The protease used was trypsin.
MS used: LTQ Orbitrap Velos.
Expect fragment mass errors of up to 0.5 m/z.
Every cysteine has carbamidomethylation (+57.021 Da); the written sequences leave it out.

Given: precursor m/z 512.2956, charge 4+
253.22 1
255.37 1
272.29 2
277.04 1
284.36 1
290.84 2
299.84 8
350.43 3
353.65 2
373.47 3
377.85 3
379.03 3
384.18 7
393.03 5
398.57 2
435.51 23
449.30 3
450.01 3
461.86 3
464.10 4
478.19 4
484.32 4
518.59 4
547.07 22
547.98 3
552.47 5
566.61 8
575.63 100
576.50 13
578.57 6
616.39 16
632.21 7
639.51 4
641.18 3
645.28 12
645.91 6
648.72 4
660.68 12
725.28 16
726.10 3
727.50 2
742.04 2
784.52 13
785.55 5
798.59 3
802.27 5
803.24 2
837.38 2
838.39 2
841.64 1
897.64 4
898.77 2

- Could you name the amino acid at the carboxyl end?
  R, that is, arginine.

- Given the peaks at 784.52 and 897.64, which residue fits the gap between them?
  The step is 113.12; leucine or isoleucine (L/I) has residue mass 113.08 and matches it.

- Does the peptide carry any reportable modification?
  Nope.

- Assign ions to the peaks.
  299.84 (y6++) | 518.59 (y10++) | 547.07 (y11++ +G) | 575.63 (y12++ +G) | 660.68 (y14++ +GL) | 798.59 (y16++ +LY) | 616.39 (y18+++ +LH) | 645.28 (y19+++ +S) | 784.52 (b7) | 897.64 (b8 +L) | 449.30 (b8++) | 725.28 (b14++) | 566.61 (y12-H2O++) | 785.55 (b7 M+1) | 898.77 (b8 M+1)

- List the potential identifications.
  LSLHLYGLGGLRPAPGATPR (near certain)

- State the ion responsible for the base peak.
  What appears at m/z 575.63 is y12++, namely the last 12 residues (GGLRPAPGATPR), charge 2+.